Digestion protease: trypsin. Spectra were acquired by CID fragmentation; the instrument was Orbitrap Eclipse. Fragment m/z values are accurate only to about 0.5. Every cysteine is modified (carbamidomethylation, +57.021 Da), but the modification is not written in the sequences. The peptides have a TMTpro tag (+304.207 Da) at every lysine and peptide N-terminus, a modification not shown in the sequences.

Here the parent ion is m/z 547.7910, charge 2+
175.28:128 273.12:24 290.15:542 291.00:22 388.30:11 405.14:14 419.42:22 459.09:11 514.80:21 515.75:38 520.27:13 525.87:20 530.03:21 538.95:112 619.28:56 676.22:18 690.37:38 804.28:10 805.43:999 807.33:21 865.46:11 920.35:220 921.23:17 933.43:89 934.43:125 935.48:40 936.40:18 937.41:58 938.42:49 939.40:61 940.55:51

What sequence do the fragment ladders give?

Given a precursor m/z of 547.7910 and a charge of 2+, the neutral mass equals 1093.567 Da.

With water plus a proton (19.018) as the starting point, the y ladder from the C-terminus reads:
y1 175.28: +156.26 = R
y2 290.15: +114.87 = D
y3 405.14: +114.99 = D
End of the y ladder to MH+: 689.43 = an unread stretch

b ladder (N-terminus first), start = proton (1.007):
b1 419.42: +418.41 = N with the terminal +304.21
b2 520.27: +100.85 = T
b3 619.28: +99.01 = V
b4 690.37: +71.09 = A
b5 805.43: +115.06 = D
b6 920.35: +114.92 = D
Whole peptide (MH+, less water) minus the last b ion: 156.21 = R

The matching sequence is NTVADDR, which has a calculated mass of 1093.569 Da.

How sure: 0.99
Matched peaks: 175.28 = y1 | 273.12 = y2-NH3 | 290.15 = y2 | 405.14 = y3 | 419.42 = b1 | 520.27 = b2 | 538.95 = parent-H2O++ | 619.28 = b3 | 690.37 = b4 | 805.43 = b5 | 920.35 = b6 | 921.23 = b6 M+1